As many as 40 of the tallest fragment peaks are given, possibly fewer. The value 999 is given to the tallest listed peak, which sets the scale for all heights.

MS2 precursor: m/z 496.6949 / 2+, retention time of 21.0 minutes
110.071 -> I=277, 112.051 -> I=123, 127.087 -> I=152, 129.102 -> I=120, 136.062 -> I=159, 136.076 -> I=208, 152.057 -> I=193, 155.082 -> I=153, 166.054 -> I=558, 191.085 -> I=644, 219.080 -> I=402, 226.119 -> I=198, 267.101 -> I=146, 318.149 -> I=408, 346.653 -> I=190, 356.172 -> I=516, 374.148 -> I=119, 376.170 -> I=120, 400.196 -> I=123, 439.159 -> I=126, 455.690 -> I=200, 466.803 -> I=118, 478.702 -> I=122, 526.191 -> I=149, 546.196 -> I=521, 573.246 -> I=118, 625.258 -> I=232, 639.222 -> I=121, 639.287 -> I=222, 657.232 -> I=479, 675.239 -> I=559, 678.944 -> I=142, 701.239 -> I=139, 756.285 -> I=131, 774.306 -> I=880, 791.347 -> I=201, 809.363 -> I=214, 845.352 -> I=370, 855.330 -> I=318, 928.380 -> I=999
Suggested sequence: M(ox)AVEGDHSM
Confidence in the match: 0.99
Not ruled out: none close
Calculated monoisotopic mass: 991.3739 Da; Error: +1.3 ppm; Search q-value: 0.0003; From protein: Neurobeachin-like protein 2 (NBEAL2, Q6ZNJ1); Residues: 432-440; Observed mass: 991.375 Da; Residues the ladder does not order: G5-D6, S8-M9
Assigned peaks:
774.306: y7
191.085: a2
675.239: y6
546.196: y5
657.232: y6-18
318.149: b3
219.080: b2
845.352: y8
110.071: immonium H
155.082: b2-64
756.285: b7
439.159: int EGDH
374.148: y3

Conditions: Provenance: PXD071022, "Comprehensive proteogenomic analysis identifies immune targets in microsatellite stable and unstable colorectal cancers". Origin (species): Homo sapiens. Conditions of this sample: material: primary tumor tissue (rectum); clinical group: rectum adenocarcinoma; extract: HLA class I peptides (W6/32 immunoprecipitation). Sample preparation did not include digestion with a protease. Instrument of acquisition: Orbitrap Ascend.